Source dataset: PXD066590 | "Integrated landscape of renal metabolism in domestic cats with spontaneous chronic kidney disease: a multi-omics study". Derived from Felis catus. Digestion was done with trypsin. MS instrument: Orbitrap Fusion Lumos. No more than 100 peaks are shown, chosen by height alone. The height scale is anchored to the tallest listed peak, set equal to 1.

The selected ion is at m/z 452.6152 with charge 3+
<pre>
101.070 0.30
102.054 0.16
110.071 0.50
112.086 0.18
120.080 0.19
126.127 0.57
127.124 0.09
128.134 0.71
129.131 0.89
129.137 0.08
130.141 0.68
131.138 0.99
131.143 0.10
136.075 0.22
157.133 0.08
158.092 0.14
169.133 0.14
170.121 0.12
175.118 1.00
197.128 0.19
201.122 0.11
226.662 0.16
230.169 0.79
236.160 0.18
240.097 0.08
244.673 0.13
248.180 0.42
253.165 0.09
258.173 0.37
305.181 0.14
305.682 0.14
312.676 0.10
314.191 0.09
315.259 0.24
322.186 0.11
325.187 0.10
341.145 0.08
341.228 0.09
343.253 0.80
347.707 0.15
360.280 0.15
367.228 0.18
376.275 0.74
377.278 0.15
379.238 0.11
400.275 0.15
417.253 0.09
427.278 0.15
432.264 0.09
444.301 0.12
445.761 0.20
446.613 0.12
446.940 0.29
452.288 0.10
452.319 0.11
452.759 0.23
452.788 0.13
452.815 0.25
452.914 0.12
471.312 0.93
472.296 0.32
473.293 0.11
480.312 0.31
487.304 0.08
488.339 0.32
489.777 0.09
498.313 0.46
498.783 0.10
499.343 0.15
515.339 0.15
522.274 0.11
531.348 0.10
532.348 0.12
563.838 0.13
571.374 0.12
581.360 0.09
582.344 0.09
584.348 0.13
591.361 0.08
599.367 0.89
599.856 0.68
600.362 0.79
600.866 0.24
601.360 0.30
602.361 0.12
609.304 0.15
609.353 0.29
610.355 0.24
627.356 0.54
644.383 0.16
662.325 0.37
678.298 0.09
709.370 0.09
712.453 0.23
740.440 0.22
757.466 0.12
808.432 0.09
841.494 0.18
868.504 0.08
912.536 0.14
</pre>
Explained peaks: 175.118 (y1), 444.301 (y3), 515.339 (y4), 258.173 (y4++), 644.383 (y5), 757.466 (y6), 379.238 (y6++), 343.253 (b1), 471.312 (b2), 599.367 (b3), 712.453 (b4), 841.494 (b5), 912.536 (b6), 591.361 (b8++), 158.092 (y1-NH3), 314.191 (y2-NH3), 427.278 (y3-NH3), 498.313 (y4-NH3), 627.356 (y5-NH3), 740.440 (y6-NH3), 868.504 (y7-NH3), 498.783 (y8-NH3++), 581.360 (b3-H2O), 582.344 (b3-NH3), 315.259 (a1), 571.374 (a3), 446.613 (precursor-H2O+++), 446.940 (precursor-NH3+++), 341.228 (int. ALR), 101.070 (imm. Q), 102.054 (imm. E), 112.086 (imm. R-NH3), 230.169 (cleaved tag), 126.127 (tag reporter), 127.124 (tag reporter), 128.134 (tag reporter), 129.131 (tag reporter), 129.137 (tag reporter), 130.141 (tag reporter), 131.138 (tag reporter), 131.143 (tag reporter)
ID: [+229.1629]-LQQLEALRR [95%]; else [+229.1629]-IQQLEALRR [5%]
I/L variants: identical fragment masses.
Intensity explained: 54%
Cleavages seen: 7 of 8
Neutral mass: 1354.824 Da